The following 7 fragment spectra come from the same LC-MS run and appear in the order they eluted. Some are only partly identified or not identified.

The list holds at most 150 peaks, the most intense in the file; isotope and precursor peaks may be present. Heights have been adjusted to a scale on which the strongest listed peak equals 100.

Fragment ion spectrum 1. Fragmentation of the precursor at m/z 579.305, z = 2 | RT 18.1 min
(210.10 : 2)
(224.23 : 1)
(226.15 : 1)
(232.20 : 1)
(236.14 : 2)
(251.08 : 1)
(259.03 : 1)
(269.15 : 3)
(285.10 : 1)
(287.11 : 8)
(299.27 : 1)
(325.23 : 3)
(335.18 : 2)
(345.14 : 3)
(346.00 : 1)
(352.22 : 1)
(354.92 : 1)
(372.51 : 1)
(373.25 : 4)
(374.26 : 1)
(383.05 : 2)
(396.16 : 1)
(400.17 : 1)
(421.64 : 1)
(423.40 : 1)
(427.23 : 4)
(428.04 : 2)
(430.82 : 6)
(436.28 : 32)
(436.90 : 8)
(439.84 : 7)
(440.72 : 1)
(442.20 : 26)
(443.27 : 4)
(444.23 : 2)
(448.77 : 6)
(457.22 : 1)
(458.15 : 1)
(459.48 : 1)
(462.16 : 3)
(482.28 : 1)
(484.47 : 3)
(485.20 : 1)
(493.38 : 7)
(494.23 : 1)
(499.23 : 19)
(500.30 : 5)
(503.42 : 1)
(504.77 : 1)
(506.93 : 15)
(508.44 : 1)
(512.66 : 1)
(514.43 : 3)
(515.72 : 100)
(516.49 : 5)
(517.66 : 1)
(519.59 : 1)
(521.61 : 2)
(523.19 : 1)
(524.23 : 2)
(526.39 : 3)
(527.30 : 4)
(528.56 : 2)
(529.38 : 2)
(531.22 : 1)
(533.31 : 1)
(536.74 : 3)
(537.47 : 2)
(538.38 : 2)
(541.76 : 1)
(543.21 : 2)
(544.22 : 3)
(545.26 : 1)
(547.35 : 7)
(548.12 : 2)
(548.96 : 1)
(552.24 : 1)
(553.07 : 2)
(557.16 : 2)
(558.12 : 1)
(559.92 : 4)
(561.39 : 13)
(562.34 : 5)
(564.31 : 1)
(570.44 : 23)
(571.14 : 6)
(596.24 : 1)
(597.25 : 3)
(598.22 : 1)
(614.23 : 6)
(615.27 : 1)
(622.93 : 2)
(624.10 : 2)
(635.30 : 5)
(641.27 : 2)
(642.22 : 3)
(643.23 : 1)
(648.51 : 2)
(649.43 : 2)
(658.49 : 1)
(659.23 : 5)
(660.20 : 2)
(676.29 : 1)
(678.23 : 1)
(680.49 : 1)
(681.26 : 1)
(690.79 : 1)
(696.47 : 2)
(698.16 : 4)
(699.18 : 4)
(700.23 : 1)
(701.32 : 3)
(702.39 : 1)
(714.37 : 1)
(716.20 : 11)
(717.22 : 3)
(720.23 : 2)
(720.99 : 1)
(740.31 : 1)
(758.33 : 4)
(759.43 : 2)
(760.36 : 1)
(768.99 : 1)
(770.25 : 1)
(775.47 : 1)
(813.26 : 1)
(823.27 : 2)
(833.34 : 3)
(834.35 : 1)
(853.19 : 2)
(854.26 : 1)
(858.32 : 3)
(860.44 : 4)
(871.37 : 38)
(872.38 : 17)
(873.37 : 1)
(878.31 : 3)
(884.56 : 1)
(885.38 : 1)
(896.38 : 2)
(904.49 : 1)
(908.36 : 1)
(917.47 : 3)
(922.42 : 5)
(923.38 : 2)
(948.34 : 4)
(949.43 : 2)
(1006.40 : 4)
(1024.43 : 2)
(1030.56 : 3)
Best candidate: TK(+6)VM(ox)DVHDGK(+6)
Conf.: good
Chemical formula: C35[13C]12H80N14O17S
Explained intensity: 11%
Assigned peaks: {"210.10": "y2", "325.23": "y3", "462.16": "y4", "561.39": "y5", "562.34": "y5 M+1", "570.44": "p-H2O 2+", "597.25": "b5", "598.22": "b5 M+1", "696.47": "b6", "833.34": "b7", "834.35": "b7 M+1", "922.42": "y8", "923.38": "y8 M+1", "948.34": "b8", "949.43": "b8 M+1"}

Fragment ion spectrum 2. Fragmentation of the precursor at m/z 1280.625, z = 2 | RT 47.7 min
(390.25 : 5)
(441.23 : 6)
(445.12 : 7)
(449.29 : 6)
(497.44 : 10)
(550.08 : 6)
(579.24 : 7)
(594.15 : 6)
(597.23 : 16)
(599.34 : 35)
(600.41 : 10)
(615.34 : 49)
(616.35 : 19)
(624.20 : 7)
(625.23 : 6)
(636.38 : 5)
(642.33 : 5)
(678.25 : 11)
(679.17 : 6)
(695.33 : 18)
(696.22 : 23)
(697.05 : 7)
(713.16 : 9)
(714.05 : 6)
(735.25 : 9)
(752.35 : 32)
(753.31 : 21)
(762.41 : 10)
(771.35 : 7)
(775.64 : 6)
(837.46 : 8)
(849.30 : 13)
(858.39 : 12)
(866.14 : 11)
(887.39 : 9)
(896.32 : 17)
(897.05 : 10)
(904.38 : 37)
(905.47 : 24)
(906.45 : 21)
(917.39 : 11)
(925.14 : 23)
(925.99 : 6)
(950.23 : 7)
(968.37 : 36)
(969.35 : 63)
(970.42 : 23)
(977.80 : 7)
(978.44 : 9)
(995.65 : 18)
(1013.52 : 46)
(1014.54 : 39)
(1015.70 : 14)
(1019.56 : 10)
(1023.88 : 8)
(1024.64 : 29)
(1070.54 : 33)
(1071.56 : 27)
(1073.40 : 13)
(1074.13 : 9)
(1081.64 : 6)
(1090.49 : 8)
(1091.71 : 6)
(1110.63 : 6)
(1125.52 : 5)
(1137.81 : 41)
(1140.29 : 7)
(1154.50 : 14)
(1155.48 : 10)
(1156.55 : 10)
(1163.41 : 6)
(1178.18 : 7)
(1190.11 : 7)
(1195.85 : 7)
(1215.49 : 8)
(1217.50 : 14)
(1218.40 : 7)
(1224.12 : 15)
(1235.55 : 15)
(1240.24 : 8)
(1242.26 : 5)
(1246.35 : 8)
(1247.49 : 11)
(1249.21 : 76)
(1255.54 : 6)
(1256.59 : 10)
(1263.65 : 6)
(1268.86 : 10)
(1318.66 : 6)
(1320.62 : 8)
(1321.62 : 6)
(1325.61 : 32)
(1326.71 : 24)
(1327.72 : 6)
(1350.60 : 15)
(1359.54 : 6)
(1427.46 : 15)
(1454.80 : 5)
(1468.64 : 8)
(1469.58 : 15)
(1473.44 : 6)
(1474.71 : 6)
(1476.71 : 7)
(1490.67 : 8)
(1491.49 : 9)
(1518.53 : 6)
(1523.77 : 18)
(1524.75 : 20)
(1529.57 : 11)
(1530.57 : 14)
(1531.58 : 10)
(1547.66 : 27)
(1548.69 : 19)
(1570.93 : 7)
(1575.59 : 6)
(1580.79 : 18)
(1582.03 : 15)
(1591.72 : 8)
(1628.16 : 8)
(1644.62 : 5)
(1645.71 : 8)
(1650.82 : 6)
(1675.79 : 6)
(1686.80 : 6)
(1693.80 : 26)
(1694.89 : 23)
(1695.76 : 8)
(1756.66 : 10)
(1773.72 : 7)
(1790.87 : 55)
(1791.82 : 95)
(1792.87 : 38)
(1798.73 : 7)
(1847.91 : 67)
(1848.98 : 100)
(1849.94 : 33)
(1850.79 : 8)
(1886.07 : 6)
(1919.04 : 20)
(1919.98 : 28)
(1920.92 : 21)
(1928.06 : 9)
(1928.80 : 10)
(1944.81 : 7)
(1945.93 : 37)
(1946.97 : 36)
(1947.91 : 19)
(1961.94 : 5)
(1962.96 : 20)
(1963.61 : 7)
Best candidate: GNDGAVGAAGPP(ox)GPTGPTGPPGFP(ox)GAVGAK
Conf.: fair
Assigned peaks: {"445.12": "y5", "597.23": "y7-H2O", "615.34": "y7", "616.35": "y7 M+1", "624.20": "b8-H2O", "642.33": "b8", "695.33": "b9-H2O", "696.22": "b9-NH3", "697.05": "b9-NH3 M+1", "713.16": "b9", "752.35": "b10-H2O", "762.41": "y8", "849.30": "b11-H2O", "1013.52": "y11", "1070.54": "y12", "1071.56": "y12 M+1", "1137.81": "y27 2+", "1217.50": "b15-H2O", "1218.40": "b15-H2O M+1", "1235.55": "b15", "1325.61": "y15", "1326.71": "y15 M+1", "1490.67": "b18", "1491.49": "b18 M+1", "1523.77": "y17", "1524.75": "y17 M+1", "1530.57": "b19-NH3", "1531.58": "b19-NH3 M+1", "1547.66": "b19", "1548.69": "b19 M+1", "1580.79": "y18", "1644.62": "b20", "1675.79": "y19-H2O", "1693.80": "y19", "1694.89": "y19 M+1", "1790.87": "y20", "1798.73": "b22", "1847.91": "y21", "1919.04": "y22", "1919.98": "y22 M+1", "1928.80": "b23-NH3", "1945.93": "b23", "1946.97": "b23 M+1"}

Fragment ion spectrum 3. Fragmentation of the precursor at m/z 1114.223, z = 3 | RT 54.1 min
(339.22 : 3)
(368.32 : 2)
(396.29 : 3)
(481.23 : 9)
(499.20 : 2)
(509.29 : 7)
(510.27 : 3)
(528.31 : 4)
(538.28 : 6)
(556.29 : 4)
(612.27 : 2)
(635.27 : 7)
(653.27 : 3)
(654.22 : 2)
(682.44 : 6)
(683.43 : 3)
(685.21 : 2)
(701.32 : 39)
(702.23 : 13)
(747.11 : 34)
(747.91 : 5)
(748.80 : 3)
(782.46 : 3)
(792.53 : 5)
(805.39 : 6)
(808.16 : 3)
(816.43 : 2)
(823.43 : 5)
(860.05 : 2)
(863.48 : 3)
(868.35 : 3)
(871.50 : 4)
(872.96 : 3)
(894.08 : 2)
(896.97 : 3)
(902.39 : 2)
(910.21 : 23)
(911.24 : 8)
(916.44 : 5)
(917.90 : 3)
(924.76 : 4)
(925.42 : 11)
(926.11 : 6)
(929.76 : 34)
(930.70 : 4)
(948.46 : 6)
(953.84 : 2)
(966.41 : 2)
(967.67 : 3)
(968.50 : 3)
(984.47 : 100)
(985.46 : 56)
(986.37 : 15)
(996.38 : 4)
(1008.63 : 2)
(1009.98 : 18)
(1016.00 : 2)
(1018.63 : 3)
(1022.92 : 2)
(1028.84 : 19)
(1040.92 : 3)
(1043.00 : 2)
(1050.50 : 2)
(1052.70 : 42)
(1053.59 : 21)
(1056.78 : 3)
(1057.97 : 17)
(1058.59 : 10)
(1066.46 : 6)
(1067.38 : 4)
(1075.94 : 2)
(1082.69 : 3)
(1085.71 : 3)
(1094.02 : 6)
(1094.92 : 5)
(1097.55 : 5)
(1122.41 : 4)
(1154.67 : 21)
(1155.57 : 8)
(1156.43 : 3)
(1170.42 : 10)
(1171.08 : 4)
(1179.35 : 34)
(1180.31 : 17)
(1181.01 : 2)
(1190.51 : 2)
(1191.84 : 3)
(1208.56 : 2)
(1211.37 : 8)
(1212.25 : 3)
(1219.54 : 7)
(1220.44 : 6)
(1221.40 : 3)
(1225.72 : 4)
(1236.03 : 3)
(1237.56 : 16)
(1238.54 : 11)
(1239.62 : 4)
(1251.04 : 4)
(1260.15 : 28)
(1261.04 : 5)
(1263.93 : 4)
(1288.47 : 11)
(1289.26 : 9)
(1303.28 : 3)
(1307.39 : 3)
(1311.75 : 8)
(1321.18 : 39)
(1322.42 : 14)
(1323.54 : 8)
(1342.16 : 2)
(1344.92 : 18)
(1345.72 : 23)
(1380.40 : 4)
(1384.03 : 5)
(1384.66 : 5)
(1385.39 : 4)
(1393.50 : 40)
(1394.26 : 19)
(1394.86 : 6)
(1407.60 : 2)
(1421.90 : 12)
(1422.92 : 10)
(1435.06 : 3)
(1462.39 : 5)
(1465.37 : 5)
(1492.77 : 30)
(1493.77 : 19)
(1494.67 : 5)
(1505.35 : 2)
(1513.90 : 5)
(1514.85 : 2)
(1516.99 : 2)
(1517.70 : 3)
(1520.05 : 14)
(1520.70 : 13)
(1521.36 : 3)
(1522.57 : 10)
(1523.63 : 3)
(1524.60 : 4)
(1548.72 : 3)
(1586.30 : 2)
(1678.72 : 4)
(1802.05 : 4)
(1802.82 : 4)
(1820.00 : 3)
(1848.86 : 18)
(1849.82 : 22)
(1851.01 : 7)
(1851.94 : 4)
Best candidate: GISGPSGPP(ox)GPP(ox)GFP(ox)GDRGLP(ox)GPAGLP(ox)GIP(ox)GIDGAR
Conf.: fair
Assigned peaks: {"481.23": "b6-H2O", "499.20": "b6", "538.28": "b7-H2O", "556.29": "b7", "635.27": "b8-H2O", "653.27": "b8", "701.32": "y7", "702.23": "y7 M+1", "747.11": "y16 2+", "805.39": "b10-H2O", "868.35": "b19 2+", "871.50": "y9", "902.39": "b11-H2O", "910.21": "y19 2+", "925.42": "b20 2+", "984.47": "y10", "985.46": "y10 M+1", "1009.98": "b22 2+", "1028.84": "y33 3+", "1052.70": "y22 2+", "1058.59": "b23 2+", "1094.02": "b24 2+", "1097.55": "y11", "1154.67": "y12 or y24 2+", "1179.35": "b26 2+", "1208.56": "y13-NH3", "1211.37": "y25 2+", "1219.54": "b14-H2O", "1220.44": "b14-H2O M+1", "1225.72": "y13", "1237.56": "b14", "1238.54": "b14 M+1", "1288.47": "y27 2+", "1311.75": "b29-H2O 2+", "1344.92": "y28 2+", "1393.50": "y29 2+", "1407.60": "b16", "1421.90": "y30 2+", "1492.77": "y16", "1493.77": "y16 M+1", "1520.05": "b33 2+", "1522.57": "b17", "1523.63": "b17 M+1", "1678.72": "b18", "1848.86": "b20", "1849.82": "b20 M+1"}

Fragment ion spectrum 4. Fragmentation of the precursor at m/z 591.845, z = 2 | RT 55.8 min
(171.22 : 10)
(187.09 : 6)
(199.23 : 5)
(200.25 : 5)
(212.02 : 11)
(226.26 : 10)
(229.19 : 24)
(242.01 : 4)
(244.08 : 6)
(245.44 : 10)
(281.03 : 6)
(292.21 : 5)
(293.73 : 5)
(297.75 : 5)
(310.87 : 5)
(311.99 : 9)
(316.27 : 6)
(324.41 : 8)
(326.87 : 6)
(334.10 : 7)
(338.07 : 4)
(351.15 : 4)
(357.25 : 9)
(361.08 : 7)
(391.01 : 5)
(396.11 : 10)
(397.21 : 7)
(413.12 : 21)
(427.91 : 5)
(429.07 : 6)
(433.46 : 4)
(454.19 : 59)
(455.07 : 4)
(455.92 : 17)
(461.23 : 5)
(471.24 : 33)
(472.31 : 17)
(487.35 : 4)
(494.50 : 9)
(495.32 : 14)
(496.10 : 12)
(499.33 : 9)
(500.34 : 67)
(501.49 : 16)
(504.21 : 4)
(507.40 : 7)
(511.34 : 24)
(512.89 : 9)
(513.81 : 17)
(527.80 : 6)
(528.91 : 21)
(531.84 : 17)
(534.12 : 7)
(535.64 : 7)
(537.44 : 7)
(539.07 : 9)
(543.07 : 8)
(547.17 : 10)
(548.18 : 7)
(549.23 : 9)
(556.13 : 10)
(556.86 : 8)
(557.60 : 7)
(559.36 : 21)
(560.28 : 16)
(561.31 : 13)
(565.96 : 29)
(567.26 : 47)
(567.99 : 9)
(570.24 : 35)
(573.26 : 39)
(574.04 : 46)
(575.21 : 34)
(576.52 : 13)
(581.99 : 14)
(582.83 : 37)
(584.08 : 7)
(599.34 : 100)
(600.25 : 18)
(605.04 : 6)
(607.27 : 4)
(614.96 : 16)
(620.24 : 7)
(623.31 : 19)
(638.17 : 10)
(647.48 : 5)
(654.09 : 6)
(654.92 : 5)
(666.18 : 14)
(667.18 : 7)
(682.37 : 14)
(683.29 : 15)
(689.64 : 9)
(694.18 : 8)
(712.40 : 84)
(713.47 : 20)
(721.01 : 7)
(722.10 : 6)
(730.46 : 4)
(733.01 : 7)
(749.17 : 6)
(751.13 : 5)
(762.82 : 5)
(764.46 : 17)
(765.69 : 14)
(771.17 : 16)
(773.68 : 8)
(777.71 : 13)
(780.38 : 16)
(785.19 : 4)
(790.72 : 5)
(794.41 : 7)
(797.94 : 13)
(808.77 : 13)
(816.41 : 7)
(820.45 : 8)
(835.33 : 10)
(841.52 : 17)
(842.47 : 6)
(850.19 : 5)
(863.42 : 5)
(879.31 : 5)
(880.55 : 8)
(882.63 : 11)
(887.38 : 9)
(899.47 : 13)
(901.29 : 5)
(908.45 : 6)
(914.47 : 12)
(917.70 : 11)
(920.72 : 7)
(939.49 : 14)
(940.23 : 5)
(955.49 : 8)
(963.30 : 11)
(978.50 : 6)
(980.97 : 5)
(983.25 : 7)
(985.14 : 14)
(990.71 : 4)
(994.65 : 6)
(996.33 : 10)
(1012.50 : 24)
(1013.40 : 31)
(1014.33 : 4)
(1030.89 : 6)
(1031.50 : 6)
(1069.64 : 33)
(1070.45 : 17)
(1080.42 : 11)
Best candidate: LGGNEIVSFLK(+6)
Conf.: firm
Chemical formula: C48[13C]6H89N13O16
Explained intensity: 33%
Assigned peaks: {"171.22": "b2", "454.19": "b5-NH3", "455.07": "b5-NH3 M+1", "471.24": "b5", "500.34": "y4", "501.49": "y4 M+1", "567.26": "b6-NH3", "582.83": "p-H2O 2+", "599.34": "y5", "600.25": "y5 M+1", "683.29": "b7", "712.40": "y6", "713.47": "y6 M+1", "841.52": "y7", "842.47": "y7 M+1", "899.47": "b9-H2O", "955.49": "y8", "994.65": "y9-H2O", "1012.50": "y9 or b10-H2O", "1069.64": "y10", "1070.45": "y10 M+1"}

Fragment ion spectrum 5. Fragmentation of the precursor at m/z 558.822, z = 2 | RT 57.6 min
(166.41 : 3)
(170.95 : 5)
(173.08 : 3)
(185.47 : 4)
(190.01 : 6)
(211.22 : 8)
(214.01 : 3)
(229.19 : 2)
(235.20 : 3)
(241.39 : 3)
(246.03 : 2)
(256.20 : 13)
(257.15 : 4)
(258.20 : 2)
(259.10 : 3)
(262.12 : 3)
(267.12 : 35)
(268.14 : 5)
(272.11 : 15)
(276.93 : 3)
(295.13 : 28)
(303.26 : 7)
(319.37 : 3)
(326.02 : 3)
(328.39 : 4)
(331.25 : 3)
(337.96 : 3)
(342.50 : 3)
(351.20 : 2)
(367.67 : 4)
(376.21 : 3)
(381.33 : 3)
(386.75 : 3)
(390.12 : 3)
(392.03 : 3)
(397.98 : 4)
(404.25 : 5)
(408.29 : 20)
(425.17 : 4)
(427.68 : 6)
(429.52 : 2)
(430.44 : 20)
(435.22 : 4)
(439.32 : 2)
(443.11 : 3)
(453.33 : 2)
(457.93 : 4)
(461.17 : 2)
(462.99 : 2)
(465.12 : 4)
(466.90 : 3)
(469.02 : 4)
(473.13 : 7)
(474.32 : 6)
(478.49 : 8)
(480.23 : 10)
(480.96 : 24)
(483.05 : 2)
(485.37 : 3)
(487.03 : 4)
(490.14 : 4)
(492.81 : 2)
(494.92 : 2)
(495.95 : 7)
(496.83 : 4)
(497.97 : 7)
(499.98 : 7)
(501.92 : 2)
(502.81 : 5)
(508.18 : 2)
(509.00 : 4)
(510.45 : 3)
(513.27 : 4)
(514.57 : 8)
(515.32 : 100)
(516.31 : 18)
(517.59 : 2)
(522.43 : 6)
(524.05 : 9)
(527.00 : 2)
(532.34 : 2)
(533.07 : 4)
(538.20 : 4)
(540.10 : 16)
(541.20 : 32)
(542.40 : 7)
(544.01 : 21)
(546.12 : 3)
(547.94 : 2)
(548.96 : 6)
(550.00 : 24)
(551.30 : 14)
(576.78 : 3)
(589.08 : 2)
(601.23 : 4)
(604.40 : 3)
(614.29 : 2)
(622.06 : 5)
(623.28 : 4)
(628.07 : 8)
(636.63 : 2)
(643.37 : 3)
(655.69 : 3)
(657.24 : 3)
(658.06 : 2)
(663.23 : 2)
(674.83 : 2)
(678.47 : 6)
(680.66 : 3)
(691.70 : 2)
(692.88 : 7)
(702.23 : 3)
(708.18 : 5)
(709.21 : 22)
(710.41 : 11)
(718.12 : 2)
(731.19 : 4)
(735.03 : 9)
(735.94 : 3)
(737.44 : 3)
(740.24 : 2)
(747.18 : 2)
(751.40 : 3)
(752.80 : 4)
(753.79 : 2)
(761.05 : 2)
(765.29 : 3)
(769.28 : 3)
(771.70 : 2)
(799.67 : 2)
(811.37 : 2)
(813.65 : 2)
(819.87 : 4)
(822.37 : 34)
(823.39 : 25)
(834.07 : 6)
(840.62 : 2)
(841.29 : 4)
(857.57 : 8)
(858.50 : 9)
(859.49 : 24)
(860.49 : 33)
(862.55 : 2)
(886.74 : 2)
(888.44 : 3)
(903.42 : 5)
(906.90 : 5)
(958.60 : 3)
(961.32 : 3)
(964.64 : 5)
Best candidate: FFLSAGLIDK(+6)
Conf.: firm
Chemical formula: C48[13C]6H83N11O14
Explained intensity: 18%
Assigned peaks: {"267.12": "a2", "295.13": "b2", "381.33": "y3", "408.29": "b3", "550.00": "p-H2O 2+", "551.30": "y5", "709.21": "y7", "822.37": "y8"}

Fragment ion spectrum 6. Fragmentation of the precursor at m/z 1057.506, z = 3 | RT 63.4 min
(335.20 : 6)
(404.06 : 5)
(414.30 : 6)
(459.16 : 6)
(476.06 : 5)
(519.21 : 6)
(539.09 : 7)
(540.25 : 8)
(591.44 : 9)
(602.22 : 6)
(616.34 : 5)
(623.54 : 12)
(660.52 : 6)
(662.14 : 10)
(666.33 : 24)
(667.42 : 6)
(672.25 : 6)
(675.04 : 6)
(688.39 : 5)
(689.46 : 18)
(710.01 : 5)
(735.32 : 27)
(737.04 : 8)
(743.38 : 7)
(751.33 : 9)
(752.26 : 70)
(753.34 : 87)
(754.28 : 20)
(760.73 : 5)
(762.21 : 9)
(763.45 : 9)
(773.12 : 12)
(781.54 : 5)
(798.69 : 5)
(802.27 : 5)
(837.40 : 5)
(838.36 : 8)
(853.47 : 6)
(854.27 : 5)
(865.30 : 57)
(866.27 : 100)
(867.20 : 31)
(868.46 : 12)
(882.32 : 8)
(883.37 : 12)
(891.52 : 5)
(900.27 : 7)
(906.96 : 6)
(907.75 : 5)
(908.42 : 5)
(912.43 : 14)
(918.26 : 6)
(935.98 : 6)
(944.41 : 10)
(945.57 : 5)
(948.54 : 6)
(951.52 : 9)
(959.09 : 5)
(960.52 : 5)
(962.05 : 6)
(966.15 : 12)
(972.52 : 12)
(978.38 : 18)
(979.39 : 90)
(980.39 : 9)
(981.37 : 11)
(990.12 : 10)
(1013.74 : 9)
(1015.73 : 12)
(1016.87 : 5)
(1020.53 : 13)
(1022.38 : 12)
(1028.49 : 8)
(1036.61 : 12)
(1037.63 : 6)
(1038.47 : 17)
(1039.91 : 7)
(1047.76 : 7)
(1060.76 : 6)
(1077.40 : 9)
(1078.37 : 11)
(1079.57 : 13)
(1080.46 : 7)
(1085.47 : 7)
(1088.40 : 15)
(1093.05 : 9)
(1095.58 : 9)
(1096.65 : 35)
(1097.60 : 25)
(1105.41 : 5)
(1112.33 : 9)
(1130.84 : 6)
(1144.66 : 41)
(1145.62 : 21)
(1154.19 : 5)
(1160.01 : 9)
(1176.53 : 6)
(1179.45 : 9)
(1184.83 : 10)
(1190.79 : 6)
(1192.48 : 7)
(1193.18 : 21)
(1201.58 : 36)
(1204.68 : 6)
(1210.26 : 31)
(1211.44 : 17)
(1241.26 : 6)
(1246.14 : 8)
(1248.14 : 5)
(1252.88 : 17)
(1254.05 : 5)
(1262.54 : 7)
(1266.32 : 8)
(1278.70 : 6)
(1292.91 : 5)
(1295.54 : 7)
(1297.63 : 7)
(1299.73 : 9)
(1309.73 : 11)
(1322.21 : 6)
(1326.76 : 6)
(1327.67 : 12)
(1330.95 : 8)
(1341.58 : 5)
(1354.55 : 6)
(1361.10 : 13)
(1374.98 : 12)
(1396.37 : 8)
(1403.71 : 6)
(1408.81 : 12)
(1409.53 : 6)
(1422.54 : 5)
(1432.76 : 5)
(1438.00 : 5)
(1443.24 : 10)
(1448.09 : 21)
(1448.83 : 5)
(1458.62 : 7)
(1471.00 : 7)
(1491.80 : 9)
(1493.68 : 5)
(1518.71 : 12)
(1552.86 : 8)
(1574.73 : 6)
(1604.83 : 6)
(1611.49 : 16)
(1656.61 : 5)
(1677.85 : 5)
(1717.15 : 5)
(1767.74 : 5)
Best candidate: YLFDTELSQIQTHVSDTNVILSM(ox)DNN(deam)R
Conf.: tentative
Close rivals: YLFDTELSQIQTHVSDTNVILSM(ox)DN(deam)NR - tentative
Assigned peaks for the leading candidate: {"404.06": "y3", "519.21": "y4", "666.33": "y5", "667.42": "y5 M+1", "751.33": "b6-H2O", "753.34": "y6", "754.28": "y6 M+1", "838.36": "b14 2+", "866.27": "y7", "867.20": "y7 M+1", "882.32": "b7 or b15 2+", "951.52": "b8-H2O", "979.39": "y8", "980.39": "y8 M+1", "990.12": "b17 2+", "1078.37": "y9", "1079.57": "b9-H2O", "1096.65": "b19 2+", "1201.58": "y21 2+", "1266.32": "y22 2+", "1326.76": "b23 2+", "1408.81": "y12", "1448.09": "y25 2+"}

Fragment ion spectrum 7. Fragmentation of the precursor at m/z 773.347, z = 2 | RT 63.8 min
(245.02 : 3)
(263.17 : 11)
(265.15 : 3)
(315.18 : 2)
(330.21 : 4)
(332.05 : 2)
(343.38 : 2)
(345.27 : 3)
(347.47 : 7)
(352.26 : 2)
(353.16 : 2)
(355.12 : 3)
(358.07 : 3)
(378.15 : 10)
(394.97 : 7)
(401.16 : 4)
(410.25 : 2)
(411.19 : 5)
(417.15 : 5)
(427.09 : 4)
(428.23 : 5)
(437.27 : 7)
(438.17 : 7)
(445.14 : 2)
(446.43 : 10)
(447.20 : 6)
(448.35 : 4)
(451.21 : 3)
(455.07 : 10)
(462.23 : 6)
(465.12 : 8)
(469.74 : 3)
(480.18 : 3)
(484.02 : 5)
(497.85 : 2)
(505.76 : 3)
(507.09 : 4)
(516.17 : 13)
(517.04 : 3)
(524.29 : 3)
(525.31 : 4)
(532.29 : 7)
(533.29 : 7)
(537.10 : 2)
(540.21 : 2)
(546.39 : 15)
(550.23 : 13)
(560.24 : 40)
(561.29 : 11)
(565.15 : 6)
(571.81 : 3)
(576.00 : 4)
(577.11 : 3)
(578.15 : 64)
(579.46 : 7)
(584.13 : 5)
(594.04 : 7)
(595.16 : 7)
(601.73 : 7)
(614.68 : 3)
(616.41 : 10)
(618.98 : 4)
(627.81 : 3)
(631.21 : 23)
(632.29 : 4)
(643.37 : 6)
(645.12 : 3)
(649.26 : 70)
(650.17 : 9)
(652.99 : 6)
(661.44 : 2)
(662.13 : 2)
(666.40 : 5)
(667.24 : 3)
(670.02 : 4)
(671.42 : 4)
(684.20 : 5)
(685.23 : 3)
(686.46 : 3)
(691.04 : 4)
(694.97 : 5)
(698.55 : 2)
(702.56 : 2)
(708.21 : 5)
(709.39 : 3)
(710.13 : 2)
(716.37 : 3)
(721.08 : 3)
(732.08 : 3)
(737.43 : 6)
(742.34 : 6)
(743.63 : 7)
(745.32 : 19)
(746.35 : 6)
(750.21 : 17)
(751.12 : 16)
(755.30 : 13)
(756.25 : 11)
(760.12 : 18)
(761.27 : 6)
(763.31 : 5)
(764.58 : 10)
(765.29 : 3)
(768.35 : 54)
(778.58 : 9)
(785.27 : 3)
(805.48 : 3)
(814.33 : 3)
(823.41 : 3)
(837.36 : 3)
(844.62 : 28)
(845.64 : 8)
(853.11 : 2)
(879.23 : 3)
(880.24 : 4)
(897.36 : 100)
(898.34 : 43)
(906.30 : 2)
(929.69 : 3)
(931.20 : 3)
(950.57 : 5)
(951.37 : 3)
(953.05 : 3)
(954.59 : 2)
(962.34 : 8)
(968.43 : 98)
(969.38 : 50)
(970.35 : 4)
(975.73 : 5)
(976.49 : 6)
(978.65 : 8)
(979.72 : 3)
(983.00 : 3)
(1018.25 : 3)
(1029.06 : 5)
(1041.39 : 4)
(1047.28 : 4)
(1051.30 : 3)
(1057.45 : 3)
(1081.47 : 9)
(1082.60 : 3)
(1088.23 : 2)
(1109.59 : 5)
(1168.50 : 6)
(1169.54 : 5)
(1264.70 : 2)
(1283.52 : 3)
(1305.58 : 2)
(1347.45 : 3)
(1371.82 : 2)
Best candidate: DFDSLAQ(deam)PSFFDR
Conf.: firm
Chemical formula: C70H96N16O24
Explained intensity: 50%
Assigned peaks: {"263.17": "b2", "378.15": "b3", "465.12": "b4", "550.23": "a5", "560.24": "b5-H2O", "561.29": "b5-H2O M+1", "578.15": "b5", "631.21": "b6-H2O", "632.29": "b6-H2O M+1", "649.26": "b6", "650.17": "b6 M+1", "764.58": "p-H2O 2+", "768.35": "y6", "897.36": "y7", "898.34": "y7 M+1", "962.34": "b9", "968.43": "y8", "969.38": "y8 M+1", "1081.47": "y9", "1082.60": "y9 M+1", "1168.50": "y10", "1169.54": "y10 M+1"}

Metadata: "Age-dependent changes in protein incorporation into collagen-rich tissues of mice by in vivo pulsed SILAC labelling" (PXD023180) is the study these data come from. Derived from Mus musculus. Conditions of this sample: treatment: pulsed SILAC heavy lysine diet. Digestion was done with trypsin. Fragmentation used: CID. Expect fragment mass errors of up to 0.5 m/z.